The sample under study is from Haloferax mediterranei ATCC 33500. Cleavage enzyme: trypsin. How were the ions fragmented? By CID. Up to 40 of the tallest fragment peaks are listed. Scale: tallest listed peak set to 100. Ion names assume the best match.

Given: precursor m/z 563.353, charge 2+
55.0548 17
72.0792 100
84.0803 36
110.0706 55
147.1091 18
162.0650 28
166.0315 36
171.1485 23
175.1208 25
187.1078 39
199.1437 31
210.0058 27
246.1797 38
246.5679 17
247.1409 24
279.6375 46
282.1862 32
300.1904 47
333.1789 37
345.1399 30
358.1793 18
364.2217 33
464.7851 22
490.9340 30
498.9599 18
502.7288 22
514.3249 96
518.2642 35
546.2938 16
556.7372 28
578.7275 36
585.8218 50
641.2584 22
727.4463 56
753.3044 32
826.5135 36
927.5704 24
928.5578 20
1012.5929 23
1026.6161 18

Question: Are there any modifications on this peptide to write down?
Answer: Negative.

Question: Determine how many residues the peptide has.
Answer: A total of 10 residues.

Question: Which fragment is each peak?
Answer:
ion	m/z
Imm-V	72.0792
Imm-K-NH3	84.0803
a2	171.1485
b2	199.1437
y2	246.1797
b3-H2O	282.1862
b3	300.1904
y6++	364.2217
y6	727.4463
y7	826.5135
y8	927.5704
y9	1026.6161

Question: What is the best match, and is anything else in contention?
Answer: VVTVPLRDVK 0.99

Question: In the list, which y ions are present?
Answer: y2, y6, y7, y8 and y9.

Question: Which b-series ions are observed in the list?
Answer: b2 and b3.

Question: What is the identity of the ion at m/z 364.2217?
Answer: Peak m/z 364.2217 -> y6++: the last 6 residues (PLRDVK), charge 2+.